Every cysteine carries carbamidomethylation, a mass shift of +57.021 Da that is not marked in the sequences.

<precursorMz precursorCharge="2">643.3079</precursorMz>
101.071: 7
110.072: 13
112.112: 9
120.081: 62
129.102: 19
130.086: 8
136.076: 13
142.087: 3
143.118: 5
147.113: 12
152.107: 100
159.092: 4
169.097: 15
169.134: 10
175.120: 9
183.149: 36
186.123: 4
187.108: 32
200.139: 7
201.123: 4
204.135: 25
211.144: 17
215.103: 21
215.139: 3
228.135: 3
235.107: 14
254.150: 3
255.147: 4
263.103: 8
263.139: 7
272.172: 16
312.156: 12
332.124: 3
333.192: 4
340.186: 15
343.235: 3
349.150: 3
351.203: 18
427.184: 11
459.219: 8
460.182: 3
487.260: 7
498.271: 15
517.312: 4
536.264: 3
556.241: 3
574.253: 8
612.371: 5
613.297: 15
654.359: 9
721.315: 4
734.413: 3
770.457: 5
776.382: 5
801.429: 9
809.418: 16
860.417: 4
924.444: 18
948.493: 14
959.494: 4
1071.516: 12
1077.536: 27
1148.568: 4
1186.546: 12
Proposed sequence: VDFDK[+68.0262]DFFGK
Probability correct: 99%
Modifications: crotonylation on K5 | Explained intensity: 40% | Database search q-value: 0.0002 | Precursor neutral mass: 1284.601 Da
Peak annotations:
120.08	imm F
129.10	y1-H2O
130.09	y1-NH3
147.11	y1
186.12	y2-H2O
187.11	a2
204.14	y2
215.10	b2
333.19	y3-H2O
351.20	y3
427.18	internal DK[+68.0262]D
498.27	y4
536.26	y8++
574.25	internal DFDK[+68.0262]
613.30	y5
809.42	y6
924.44	y7
1071.52	y8
1186.55	y9

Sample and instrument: The sample analysed here came from Escherichia coli. The sample: material: whole-cell protein; genotype: wild type; extract: crotonyl-lysine peptide enrichment. Protease for the digest: trypsin. The mass spectrometer used was Q Exactive, with HCD as the fragmentation method.